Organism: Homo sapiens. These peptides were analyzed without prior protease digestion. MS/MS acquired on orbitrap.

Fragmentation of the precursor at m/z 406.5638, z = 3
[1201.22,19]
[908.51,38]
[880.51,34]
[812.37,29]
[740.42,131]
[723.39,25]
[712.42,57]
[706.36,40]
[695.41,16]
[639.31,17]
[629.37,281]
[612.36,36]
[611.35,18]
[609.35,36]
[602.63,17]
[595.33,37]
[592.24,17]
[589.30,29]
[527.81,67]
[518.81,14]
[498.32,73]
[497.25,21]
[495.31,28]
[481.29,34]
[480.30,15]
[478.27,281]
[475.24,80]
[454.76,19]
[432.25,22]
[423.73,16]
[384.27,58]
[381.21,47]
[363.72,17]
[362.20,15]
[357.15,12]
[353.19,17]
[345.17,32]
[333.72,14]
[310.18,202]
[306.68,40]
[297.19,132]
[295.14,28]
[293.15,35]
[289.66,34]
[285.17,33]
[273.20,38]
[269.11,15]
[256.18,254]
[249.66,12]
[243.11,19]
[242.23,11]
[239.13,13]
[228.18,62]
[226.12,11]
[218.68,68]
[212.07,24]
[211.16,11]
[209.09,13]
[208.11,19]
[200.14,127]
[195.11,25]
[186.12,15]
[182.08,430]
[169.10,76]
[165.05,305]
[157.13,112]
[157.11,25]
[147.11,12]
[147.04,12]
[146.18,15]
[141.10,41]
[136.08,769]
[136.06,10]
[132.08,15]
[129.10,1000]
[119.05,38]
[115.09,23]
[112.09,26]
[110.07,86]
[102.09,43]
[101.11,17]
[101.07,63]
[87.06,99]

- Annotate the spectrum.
  87.06 = immonium N, 101.07 = immonium Q, 101.11 = immonium K, 112.09 = immonium R-NH3, 136.08 = immonium Y, 141.10 = PA-CO internal, 169.10 = PA internal, 182.08 = y(1), 200.14 = AK internal, 226.12 = QP internal, 228.18 = a(2), 243.11 = NQ internal, 249.66 = b(4)++, 256.18 = b(2), 293.15 = y(2)-NH3, 297.19 = PAK internal, 306.68 = b(5)++, 310.18 = y(2), 357.15 = NNQ internal, 362.20 = b(6)-NH3++, 381.21 = y(3), 384.27 = b(3), 454.76 = b(8)++, 478.27 = y(4), 480.30 = b(4)-H2O, 481.29 = b(4)-NH3, 498.32 = b(4), 518.81 = b(9)++, 589.30 = y(5)-NH3, 595.33 = b(5)-NH3, 612.36 = b(5), 712.42 = a(6), 723.39 = b(6)-NH3, 740.42 = b(6), 880.51 = a(8), 908.51 = b(8)

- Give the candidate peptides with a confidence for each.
  RVKNNQPAKY
Certainty: 0.99
Alternatives: nothing close

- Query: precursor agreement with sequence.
  Since the calculated m/z is 406.5632, the error works out to +1.6 ppm.

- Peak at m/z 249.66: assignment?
  m/z 249.66 corresponds to b(4)++, i.e. the first 4 residues (RVKN), charge 2+.